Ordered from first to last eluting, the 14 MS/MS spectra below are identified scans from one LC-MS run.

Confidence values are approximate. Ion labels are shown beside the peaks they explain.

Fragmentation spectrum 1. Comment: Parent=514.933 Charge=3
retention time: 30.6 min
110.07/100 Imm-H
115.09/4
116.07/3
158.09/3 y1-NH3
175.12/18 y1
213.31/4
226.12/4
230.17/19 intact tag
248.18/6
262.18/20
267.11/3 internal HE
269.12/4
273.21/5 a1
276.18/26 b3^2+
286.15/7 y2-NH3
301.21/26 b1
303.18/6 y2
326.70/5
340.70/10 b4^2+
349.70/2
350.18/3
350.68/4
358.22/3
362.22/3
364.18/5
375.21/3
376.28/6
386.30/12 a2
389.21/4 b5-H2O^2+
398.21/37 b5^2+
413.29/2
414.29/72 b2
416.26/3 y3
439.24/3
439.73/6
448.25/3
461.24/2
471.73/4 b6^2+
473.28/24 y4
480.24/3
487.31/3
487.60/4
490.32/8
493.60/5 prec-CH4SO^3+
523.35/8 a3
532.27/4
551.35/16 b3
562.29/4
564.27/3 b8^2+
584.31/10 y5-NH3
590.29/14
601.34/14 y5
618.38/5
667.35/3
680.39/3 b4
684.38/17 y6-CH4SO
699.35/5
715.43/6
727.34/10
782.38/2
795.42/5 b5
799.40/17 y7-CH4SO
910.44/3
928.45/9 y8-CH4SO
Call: [+229.1629]-ALHEDM[+15.9949]QGLQR [0.99]
Share of listed intensity explained: 74%
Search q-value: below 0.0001
Protein: Smoothelin like 2 (SMTNL2, A0A3Q2H2M7)
Residues: 30-40
Precursor neutral mass: 1541.777 Da
Residues the ladder does not order: none

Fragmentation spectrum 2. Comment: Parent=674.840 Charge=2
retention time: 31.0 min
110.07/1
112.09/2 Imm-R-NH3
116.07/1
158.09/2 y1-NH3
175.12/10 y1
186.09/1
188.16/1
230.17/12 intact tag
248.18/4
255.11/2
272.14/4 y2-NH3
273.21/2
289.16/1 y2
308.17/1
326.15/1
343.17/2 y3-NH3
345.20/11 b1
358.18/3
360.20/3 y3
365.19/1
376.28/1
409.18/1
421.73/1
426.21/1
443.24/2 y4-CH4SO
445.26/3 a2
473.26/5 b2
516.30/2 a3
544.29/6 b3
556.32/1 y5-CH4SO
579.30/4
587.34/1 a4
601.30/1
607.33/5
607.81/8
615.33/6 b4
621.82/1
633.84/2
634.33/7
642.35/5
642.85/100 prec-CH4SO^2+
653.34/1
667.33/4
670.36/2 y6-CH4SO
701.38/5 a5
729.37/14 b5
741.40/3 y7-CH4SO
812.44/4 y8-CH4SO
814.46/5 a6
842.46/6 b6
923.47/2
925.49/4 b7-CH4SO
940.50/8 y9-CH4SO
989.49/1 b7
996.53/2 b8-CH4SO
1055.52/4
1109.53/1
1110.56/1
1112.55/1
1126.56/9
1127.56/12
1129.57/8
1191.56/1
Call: [+229.1629]-DQAANLM[+15.9949]ANR [0.99]
Share of listed intensity explained: 69%
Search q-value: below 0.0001
Protein: Dystrophin (DMD, A0A9L0RJK9)
Residues: 1878-1887
Precursor neutral mass: 1347.665 Da
Residues the ladder does not order: none

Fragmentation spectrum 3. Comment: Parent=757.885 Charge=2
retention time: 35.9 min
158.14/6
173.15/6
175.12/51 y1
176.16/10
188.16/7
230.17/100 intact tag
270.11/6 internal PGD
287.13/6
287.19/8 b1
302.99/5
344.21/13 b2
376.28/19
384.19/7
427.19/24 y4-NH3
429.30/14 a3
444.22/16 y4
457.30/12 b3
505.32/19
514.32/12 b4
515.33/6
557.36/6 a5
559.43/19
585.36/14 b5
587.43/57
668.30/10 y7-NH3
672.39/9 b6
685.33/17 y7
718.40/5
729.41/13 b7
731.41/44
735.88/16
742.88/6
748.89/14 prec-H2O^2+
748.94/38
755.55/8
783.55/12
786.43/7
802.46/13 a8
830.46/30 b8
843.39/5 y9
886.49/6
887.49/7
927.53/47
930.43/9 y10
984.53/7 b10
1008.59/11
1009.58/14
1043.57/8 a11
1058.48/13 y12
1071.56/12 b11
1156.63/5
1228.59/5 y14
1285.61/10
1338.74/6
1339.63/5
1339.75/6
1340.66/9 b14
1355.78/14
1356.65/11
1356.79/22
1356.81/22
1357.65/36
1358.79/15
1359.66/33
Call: [+229.1629]-GGLGASGTPGSPGDR [0.99]
Share of listed intensity explained: 44%
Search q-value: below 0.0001
Precursor neutral mass: 1513.755 Da
Residues the ladder does not order: P9-G10, P12-D14

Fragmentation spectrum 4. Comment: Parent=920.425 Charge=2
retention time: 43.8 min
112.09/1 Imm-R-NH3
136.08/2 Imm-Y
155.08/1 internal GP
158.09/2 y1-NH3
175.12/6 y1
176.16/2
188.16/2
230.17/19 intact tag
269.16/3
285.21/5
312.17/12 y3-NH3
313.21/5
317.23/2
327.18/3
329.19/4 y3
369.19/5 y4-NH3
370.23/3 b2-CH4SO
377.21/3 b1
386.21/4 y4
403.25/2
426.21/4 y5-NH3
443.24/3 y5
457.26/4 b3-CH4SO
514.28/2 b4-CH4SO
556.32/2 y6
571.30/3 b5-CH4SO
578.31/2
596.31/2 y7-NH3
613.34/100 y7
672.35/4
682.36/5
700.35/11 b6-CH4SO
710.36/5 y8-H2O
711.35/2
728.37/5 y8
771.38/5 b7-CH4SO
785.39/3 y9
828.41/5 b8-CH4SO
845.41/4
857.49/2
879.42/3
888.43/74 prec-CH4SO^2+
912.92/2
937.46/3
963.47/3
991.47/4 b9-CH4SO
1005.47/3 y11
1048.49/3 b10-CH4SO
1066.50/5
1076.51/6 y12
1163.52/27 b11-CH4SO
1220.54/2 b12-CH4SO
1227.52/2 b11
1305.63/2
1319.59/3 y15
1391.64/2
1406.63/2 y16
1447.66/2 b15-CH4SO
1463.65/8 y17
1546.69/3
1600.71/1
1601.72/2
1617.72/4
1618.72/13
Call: [+229.1629]-M[+15.9949]GSGGEAGYGDGLGGPGR [0.99]
Share of listed intensity explained: 81%
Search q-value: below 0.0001
Precursor neutral mass: 1838.835 Da
Residues the ladder does not order: G4-E6, G8-Y9, P16-G17

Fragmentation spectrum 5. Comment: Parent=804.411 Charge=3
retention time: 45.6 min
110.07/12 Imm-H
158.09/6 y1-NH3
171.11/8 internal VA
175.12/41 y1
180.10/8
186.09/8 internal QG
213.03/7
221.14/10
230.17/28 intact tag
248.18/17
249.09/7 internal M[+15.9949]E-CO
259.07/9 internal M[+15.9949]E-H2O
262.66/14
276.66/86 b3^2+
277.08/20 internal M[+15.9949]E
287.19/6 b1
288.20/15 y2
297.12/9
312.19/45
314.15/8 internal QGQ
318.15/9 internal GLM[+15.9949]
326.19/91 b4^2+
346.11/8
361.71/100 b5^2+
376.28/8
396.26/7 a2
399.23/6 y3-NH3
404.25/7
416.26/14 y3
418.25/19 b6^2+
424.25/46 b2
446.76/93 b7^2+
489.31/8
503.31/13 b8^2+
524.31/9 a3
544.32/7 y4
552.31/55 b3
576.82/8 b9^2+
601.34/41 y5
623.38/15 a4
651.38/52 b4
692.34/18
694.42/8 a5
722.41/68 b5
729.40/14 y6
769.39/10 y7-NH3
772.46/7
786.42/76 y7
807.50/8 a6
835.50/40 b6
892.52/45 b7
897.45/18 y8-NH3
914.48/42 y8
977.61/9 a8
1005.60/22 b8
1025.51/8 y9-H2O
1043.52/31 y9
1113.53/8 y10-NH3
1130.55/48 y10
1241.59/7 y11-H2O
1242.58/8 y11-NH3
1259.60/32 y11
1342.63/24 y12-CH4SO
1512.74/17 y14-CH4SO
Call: [+229.1629]-GHQVALGLM[+15.9949]ESEQGQGQQLR [0.99]
Share of listed intensity explained: 89%
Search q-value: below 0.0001
Protein: Secernin-2 (SCRN2, F7BCV1)
Residues: 369-388
Precursor neutral mass: 2410.211 Da
Residues the ladder does not order: none

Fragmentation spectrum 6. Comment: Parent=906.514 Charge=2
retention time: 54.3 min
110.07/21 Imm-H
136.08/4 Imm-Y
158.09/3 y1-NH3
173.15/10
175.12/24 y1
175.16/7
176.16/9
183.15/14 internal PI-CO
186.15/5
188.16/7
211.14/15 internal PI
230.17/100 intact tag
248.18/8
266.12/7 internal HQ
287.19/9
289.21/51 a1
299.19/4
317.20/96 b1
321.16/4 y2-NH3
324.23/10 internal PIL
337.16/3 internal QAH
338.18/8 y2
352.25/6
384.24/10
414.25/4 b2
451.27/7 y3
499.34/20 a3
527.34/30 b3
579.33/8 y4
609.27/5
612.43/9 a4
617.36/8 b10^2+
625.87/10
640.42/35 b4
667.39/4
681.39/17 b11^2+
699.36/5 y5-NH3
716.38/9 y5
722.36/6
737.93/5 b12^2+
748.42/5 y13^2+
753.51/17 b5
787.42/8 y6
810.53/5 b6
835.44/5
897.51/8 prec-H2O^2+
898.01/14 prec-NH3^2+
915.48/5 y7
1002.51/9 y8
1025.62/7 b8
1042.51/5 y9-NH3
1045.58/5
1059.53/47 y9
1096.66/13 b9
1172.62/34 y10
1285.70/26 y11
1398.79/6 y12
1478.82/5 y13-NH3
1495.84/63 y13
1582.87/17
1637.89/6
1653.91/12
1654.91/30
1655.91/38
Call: [+229.1629]-SPILLGSQAHQIYR [0.99]
Share of listed intensity explained: 79%
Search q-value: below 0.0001
Protein: 3-hydroxyisobutyrate dehydrogenase (HIBADH, F6XXT9)
Residues: 380-393
Precursor neutral mass: 1811.013 Da
Residues the ladder does not order: none

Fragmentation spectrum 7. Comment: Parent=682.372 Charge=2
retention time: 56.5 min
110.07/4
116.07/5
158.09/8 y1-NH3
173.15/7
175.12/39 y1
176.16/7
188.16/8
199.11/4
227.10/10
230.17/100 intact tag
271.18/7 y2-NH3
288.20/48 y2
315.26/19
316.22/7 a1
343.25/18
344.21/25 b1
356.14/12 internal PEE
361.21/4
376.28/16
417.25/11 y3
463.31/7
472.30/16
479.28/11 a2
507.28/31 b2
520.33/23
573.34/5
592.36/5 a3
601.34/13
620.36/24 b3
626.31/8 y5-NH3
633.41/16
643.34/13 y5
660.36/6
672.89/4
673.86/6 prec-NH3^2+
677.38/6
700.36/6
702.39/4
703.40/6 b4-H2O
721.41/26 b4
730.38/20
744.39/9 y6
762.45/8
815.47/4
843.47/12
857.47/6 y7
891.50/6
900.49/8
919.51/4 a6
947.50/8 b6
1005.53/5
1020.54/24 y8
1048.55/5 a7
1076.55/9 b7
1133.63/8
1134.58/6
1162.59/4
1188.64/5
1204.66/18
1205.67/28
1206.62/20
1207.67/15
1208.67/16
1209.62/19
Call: [+229.1629]-NYITPEELR [0.99]
Share of listed intensity explained: 52%
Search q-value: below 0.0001
Protein: Actinin alpha 3 (ACTN3, E7D103)
Residues: 851-859
Precursor neutral mass: 1362.729 Da
Residues the ladder does not order: P5-E6

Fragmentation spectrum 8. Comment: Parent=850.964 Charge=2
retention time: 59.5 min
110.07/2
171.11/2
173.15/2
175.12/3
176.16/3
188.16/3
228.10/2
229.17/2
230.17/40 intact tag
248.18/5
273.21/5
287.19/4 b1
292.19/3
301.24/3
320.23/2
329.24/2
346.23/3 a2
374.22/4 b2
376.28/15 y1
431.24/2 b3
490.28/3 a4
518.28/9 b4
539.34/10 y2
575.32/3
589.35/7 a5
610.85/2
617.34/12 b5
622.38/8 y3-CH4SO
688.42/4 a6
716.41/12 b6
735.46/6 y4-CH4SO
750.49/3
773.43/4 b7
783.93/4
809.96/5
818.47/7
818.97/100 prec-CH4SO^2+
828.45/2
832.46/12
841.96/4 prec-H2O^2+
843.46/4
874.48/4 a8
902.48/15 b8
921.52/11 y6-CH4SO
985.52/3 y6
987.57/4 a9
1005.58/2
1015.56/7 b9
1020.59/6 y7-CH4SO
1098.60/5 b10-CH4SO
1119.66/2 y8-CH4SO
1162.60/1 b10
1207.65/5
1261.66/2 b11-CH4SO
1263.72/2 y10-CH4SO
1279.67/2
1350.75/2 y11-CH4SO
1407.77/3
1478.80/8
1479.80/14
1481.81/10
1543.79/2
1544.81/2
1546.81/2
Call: [+229.1629]-GSGSVVGELM[+15.9949]YK[+229.1629] [0.99]
Share of listed intensity explained: 71%
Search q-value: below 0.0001
Protein: Solute carrier family 25 member 12 (SLC25A12, F6Z6J3)
Residues: 373-384
Precursor neutral mass: 1699.913 Da
Residues the ladder does not order: none

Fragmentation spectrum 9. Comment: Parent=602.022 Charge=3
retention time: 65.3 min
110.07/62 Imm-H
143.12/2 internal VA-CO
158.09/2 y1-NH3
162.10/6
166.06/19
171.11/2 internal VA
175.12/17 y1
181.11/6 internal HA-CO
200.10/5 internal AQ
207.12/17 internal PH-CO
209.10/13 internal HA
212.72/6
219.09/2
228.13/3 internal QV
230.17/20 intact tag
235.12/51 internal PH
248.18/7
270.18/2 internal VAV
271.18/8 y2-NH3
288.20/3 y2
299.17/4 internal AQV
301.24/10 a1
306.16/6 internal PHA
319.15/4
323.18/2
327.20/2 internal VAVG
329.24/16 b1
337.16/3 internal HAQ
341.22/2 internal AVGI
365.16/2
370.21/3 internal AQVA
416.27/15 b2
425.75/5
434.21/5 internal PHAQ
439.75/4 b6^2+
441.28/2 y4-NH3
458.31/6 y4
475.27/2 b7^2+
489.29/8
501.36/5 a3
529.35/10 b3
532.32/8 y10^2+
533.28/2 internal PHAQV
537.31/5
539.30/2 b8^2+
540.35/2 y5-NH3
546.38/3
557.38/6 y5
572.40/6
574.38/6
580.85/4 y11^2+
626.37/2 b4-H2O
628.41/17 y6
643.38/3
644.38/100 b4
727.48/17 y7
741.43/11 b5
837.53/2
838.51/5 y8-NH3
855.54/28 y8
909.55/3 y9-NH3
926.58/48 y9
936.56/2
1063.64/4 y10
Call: [+229.1629]-VSLDPHAQVAVGILR [0.99]
Share of listed intensity explained: 87%
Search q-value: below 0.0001
Protein: Glycogen debranching enzyme (AGL, A8BQB4)
Residues: 851-865
Precursor neutral mass: 1803.044 Da
Residues the ladder does not order: G12-I13

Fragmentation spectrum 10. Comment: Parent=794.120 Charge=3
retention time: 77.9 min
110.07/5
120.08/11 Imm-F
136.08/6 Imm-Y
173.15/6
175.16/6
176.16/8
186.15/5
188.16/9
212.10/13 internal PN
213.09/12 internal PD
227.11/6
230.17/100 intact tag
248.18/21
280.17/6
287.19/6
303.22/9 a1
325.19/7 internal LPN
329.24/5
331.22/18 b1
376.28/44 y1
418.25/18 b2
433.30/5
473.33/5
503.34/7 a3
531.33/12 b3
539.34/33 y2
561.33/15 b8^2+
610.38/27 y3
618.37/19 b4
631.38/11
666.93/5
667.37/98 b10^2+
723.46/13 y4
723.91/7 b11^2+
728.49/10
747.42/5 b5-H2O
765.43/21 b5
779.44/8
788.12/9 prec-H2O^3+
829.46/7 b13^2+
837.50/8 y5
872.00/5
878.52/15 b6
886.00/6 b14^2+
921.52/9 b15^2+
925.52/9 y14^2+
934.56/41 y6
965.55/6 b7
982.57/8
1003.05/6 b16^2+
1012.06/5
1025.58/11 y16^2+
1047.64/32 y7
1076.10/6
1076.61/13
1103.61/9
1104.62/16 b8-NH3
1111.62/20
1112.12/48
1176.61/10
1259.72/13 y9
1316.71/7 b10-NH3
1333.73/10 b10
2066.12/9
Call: [+229.1629]-TSISFLSRPDLPNLAYK[+229.1629] [0.99]
Share of listed intensity explained: 73%
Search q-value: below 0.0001
Precursor neutral mass: 2379.338 Da
Residues the ladder does not order: P9-D10

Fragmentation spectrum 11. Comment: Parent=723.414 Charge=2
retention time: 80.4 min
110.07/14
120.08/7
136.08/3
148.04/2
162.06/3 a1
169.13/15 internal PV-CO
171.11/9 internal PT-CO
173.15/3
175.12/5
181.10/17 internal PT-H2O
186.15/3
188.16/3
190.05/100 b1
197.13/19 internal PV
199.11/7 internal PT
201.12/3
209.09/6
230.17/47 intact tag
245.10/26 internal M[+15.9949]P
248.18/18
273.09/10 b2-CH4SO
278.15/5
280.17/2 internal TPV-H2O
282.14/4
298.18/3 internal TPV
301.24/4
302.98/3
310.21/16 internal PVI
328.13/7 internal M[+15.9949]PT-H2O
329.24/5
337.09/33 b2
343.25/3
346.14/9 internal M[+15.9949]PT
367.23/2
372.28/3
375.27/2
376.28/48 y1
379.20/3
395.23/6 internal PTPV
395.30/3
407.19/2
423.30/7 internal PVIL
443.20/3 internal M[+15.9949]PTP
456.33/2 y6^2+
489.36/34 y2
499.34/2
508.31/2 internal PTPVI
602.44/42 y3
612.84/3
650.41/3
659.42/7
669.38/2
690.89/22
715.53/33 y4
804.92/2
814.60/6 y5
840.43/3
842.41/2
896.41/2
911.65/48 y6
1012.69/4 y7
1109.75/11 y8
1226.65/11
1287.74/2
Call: [+42.0106]-M[+15.9949]M[+15.9949]PTPVILLK[+229.1629] [0.99]
Share of listed intensity explained: 77%
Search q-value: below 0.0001
Precursor neutral mass: 1444.813 Da
Residues the ladder does not order: none

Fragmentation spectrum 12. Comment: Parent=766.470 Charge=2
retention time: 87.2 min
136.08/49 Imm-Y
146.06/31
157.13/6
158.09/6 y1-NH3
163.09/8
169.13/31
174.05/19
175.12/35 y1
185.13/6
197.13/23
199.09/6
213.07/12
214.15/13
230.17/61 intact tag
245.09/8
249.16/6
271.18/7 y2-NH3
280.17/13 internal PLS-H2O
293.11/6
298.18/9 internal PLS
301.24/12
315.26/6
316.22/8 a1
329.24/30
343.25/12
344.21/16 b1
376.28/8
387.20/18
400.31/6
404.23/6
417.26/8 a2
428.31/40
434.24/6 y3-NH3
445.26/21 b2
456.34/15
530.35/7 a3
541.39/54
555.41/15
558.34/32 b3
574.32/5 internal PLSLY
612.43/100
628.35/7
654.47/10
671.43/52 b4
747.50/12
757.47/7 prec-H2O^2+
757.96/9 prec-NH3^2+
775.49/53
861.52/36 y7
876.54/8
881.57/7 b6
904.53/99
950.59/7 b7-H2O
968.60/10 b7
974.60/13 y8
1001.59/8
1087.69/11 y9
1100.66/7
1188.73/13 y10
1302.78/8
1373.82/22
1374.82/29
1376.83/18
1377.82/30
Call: [+229.1629]-NTLLPLSLYIR [0.99]
Share of listed intensity explained: 36%
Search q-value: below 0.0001
Protein: NADH dehydrogenase (ubiquinone) complex I, assembly factor 6 (NDUFAF6, A0A9L0SZV1)
Residues: 360-370
Precursor neutral mass: 1530.925 Da
Residues the ladder does not order: P5-L6, L8-I10

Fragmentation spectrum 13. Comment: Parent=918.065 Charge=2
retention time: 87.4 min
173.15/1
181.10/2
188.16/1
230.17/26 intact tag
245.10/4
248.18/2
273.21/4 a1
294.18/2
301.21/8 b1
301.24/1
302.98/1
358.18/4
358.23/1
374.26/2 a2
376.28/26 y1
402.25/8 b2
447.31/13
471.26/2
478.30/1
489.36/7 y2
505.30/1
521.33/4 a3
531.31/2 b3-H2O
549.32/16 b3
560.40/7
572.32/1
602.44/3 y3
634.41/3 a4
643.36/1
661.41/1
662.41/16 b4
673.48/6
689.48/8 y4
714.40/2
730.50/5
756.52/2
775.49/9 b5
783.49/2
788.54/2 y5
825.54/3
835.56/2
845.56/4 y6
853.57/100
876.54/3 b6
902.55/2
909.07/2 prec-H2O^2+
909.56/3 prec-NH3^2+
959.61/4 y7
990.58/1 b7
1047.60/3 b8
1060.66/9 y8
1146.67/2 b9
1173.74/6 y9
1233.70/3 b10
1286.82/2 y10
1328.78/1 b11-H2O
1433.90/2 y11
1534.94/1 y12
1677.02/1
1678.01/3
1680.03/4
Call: [+229.1629]-ATFIITNGVSLLK[+229.1629] [0.99]
Share of listed intensity explained: 51%
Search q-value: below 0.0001
Protein: Protein unc-45 homolog B (UNC45B, F7AY21)
Residues: 455-467
Precursor neutral mass: 1834.115 Da
Residues the ladder does not order: none

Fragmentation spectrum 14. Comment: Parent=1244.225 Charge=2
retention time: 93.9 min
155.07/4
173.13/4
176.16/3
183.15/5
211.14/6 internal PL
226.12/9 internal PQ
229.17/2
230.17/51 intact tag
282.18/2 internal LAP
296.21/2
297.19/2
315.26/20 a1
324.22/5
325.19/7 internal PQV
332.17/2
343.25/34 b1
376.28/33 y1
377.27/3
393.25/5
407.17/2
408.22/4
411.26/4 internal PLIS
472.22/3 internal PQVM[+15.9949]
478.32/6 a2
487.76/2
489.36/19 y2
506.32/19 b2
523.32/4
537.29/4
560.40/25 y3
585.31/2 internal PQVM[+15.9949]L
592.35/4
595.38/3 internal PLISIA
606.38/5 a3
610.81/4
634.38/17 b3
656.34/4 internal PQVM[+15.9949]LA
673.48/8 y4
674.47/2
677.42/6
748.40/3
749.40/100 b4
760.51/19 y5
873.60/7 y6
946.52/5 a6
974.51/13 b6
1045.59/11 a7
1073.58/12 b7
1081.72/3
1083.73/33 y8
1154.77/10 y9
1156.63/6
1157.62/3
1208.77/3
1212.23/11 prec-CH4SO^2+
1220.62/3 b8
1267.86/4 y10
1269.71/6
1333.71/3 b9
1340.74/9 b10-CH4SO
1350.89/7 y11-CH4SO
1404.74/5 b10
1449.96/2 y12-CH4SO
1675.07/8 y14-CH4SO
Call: [+229.1629]-IYQDPQVM[+15.9949]LAPLISIALK[+229.1629] [0.99]
Share of listed intensity explained: 85%
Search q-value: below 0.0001
Protein: Phosphoglucomutase 1 (PGM1, A0A9L0R332)
Residues: 546-563
Precursor neutral mass: 2486.435 Da
Residues the ladder does not order: P5-Q6, P11-L12

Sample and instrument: Species sampled: Equus caballus. Conditions of this sample: strain: Warmblood; material: gluteus medius muscle; mixed groups: myofibrillar myopathy and control horses in one TMT10 set; extract: RIPA buffer protein extract, tryptic peptides. The protease here was trypsin. Acquisition was done on Q Exactive HF.